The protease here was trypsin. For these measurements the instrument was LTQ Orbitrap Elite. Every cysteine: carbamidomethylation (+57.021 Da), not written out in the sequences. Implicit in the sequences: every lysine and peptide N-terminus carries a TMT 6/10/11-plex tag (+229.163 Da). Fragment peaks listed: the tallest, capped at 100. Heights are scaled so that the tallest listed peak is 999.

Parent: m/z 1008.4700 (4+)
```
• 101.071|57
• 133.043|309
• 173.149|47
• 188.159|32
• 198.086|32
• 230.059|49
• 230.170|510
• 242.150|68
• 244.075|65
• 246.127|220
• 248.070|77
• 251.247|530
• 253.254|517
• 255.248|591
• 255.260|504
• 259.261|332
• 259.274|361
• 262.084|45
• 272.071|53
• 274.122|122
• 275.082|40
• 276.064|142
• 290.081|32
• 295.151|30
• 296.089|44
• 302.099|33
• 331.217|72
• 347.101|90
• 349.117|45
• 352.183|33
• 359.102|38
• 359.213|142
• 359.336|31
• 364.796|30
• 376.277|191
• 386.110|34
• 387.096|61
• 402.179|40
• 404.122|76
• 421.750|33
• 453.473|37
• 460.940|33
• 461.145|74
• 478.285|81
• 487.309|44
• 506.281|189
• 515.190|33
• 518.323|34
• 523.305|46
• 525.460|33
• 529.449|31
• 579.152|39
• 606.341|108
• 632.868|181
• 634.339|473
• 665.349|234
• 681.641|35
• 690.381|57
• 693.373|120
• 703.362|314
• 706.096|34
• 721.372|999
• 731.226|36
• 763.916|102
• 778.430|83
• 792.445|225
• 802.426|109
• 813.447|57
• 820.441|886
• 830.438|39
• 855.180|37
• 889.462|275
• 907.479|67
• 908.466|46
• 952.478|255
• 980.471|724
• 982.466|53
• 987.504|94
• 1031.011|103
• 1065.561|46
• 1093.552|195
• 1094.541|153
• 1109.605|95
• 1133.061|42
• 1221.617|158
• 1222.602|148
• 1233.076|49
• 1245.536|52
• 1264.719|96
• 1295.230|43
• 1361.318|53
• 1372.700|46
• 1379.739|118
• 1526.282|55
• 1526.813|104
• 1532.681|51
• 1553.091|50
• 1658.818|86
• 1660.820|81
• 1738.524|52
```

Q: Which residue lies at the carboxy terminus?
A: K, lysine.

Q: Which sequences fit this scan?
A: EFQSVCLQCDANCESCSTVFDKELCEK, probability 0.99

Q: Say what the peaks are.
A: 101.071 is immonium Q, 133.043 is immonium C(cam), 230.059 is int. SC-18, 230.170 is tag ion, 242.150 is int. LQ, 246.127 is int. CL-28, 248.070 is int. SC, 262.084 is int. CE-28, 272.071 is int. CE-18, 274.122 is int. CL, 275.082 is int. NC, 276.064 is int. CD, 290.081 is int. CE, 331.217 is a1, 347.101 is int. CDA, 349.117 is int. CST, 359.213 is b1, 376.277 is y1, 402.179 is int. CLQ, 404.122 is int. QCD, 461.145 is int. CDAN, 478.285 is a2, 487.309 is y2-18, 506.281 is b2, 606.341 is a3, 632.868 is y6(2+), 634.339 is b3, 665.349 is y3, 690.381 is y7(2+), 693.373 is a4, 703.362 is b4-18, 721.372 is b4, 763.916 is y8(2+), 778.430 is y4, 792.445 is a5, 802.426 is b5-18, 813.447 is y9(2+), 820.441 is b5, 889.462 is y5-18, 907.479 is y5, 952.478 is a6, 980.471 is b6, 987.504 is y12(2+), 1031.011 is y13(2+), 1065.561 is a7, 1093.552 is b7, 1221.617 is b8, 1264.719 is y6, 1379.739 is y7, 1526.813 is y8